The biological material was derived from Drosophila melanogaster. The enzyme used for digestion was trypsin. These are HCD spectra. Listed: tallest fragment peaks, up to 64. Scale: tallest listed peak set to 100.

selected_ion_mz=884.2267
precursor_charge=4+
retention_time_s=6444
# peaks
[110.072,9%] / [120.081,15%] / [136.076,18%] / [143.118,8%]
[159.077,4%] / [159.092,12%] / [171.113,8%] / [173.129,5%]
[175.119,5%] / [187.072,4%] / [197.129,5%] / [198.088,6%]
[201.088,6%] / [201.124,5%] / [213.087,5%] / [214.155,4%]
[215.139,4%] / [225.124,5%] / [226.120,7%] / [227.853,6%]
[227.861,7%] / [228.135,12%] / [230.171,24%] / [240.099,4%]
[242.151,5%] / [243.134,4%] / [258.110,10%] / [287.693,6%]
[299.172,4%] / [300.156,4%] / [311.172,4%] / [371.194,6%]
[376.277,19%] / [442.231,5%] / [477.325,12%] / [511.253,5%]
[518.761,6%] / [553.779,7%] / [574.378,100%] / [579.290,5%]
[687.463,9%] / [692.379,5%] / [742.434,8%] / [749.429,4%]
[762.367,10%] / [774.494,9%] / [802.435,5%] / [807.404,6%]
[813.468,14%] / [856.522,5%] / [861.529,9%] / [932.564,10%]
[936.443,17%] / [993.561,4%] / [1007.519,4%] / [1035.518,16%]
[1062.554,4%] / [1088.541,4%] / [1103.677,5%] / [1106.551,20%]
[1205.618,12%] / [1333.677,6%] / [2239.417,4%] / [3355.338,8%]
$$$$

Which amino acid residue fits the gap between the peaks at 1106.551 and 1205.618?
The peaks are 99.067 apart, matching valine (V) with residue mass 99.068.

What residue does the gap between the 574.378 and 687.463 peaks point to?
A difference of 113.085 is observed; it matches leucine or isoleucine (L/I), residue mass 113.084.

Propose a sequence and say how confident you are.
EALQHLDEVAVQLEQSLGEAATVAVASSLPTK(+229.16) (very high, 99%)

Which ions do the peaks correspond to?
110.07 (H immonium), 143.12 (int. VA-CO), 159.08 (int. AS), 171.11 (int. VA), 173.13 (int. SL-CO), 187.07 (int. GE), 201.09 (b2), 201.12 (int. SL), 214.16 (int. LQ-CO), 215.14 (int. LE-CO), 225.12 (int. LE-H2O), 228.14 (int. VQ), 230.17 (whole tag), 240.10 (int. EQ-H2O), 242.15 (int. LQ), 243.13 (int. LE), 258.11 (int. EQ), 287.69 (y3^2), 299.17 (int. AVQ), 300.16 (int. EVA), 371.19 (int. QLE), 376.28 (y1), 442.23 (b4), 477.33 (y2), 553.78 (b10^2), 574.38 (y3), 579.29 (b5), 687.46 (y4), 692.38 (b6), 774.49 (y5), 807.40 (b7), 861.53 (y6), 932.56 (y7), 936.44 (b8), 1007.52 (a9), 1035.52 (b9), 1088.54 (b10-H2O), 1106.55 (b10), 1205.62 (b11), 1333.68 (b12)